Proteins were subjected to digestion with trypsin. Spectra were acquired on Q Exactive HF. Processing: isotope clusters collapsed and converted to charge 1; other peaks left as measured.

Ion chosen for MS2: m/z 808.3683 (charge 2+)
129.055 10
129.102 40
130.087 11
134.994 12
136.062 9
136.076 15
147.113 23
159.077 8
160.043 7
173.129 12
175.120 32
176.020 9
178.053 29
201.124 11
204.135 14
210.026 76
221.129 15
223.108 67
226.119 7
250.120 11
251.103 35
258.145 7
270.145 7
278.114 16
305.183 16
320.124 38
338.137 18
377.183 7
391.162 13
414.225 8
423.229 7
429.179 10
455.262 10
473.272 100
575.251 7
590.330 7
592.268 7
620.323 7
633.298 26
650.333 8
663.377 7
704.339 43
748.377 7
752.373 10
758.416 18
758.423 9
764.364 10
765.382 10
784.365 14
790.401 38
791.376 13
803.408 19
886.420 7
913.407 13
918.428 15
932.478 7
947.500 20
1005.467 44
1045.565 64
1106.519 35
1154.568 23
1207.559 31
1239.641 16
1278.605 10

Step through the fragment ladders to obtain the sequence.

Charge 2+ and m/z 808.3683 put the neutral mass of the precursor at 1614.722 Da.

Start at 19.018 (water plus a proton) and follow the y series from the C-terminus:
y1 147.113: +128.095 = K
y2 204.135: +57.022 = G
y3 305.183: +101.048 = T
y5 473.272: +168.089 = a gap consistent with A + P
y6 633.298: +160.026 = C(+57.02)
y7 704.339: +71.041 = A
y8 803.408: +99.069 = V
y9 918.428: +115.020 = D
y10 1005.467: +87.039 = S
y11 1106.519: +101.052 = T
y12 1207.559: +101.040 = T
y13 1278.605: +71.046 = A
What is left from the last y ion to MH+: 337.12 = a stretch of undetermined residues

The b ions, taken from the N-terminus, build up from a proton (1.007):
b2 251.103: +250.096 = a gap consistent with S + Y
b3 338.137: +87.034 = S

So far the sequence reads [250.096]SATTSDVAC[Carbamidomethyl][168.089]TGK, with masses in place of the unread parts.

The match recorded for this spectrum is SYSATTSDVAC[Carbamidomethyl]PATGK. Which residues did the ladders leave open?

250.096 = SY (calculated 250.095)
168.089 = PA (calculated 168.090)
Total: 1614.720 Da calculated, 1614.722 Da from the precursor.

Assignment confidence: near certain, 99%
Labelled peaks:
  129.102 y1-H2O
  130.087 y1-NH3
  136.076 Imm-Y
  147.113 y1
  159.077 internal SA
  204.135 y2
  223.108 a2
  251.103 b2
  270.145 internal PAT
  305.183 y3
  320.124 b3-H2O
  338.137 b3
  391.162 b4-H2O
  455.262 y5-H2O
  473.272 y5
  633.298 y6
  704.339 y7
  803.408 y8
  918.428 y9
  1005.467 y10
  1106.519 y11
  1207.559 y12
  1278.605 y13